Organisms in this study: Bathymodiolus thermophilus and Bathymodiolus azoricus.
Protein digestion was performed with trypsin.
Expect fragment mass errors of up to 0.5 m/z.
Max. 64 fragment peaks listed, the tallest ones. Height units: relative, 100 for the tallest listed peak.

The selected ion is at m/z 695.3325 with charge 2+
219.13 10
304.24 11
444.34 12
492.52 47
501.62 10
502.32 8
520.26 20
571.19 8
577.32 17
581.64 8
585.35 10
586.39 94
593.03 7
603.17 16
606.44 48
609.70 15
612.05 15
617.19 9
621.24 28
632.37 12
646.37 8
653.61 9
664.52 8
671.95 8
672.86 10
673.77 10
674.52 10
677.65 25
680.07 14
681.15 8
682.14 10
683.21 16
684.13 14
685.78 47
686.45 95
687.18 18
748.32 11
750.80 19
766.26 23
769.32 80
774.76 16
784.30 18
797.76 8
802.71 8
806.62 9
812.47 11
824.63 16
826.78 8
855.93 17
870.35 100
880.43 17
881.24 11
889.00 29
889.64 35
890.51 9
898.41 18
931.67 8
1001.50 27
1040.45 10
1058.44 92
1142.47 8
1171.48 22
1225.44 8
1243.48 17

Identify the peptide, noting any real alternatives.
SMIGMTYNPFTK (0.99)

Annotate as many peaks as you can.
mz,ion
219.13,b2
304.24,a3
492.52,y4 or y8-H2O^2
502.32,b5-H2O
520.26,b5
586.39,y10^2
603.17,b6-H2O
606.44,y5
621.24,b6
686.45,precursor-H2O^2
766.26,b7-H2O
769.32,y6
784.30,b7
870.35,y7
880.43,b8-H2O
881.24,b8-H2O 13C
898.41,b8
1001.50,y8
1040.45,y9-H2O
1058.44,y9
1142.47,b10
1171.48,y10
1225.44,b11-H2O
1243.48,b11

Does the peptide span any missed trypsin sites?
None were missed.

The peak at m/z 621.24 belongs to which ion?
m/z: 621.24 | Ion: b6 | Description: the first 6 residues (SMIGMT), charge 1+